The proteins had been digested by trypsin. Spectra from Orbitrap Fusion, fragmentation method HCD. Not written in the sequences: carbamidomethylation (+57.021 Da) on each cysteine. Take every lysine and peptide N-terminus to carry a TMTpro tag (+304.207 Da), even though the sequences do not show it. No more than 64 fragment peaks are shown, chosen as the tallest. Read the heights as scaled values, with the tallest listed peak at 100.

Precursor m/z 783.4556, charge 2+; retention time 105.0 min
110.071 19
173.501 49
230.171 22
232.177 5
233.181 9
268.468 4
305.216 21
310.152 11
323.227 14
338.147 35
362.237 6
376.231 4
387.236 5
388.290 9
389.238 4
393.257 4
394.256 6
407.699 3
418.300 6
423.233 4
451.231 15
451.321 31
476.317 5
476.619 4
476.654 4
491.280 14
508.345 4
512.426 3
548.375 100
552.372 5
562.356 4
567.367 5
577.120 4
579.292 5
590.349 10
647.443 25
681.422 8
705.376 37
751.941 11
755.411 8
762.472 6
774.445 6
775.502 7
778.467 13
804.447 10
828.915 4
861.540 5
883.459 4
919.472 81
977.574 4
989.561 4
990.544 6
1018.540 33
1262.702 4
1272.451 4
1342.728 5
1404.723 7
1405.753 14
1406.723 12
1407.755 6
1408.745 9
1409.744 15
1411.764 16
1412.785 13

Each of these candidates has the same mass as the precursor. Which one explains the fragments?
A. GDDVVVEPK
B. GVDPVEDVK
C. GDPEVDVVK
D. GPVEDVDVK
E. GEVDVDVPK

Answer: E

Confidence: 0.99
Peaks accounted for:
y1	451.32
y2	548.38
y3	647.44
y4	762.47
y5	861.54
b1	362.24
b2	491.28
b3	590.35
b4	705.38
b5	804.45
b6	919.47
b7	1018.54
a3	562.36
a7	990.54
prec-H2O++	774.45
cleaved tag	305.22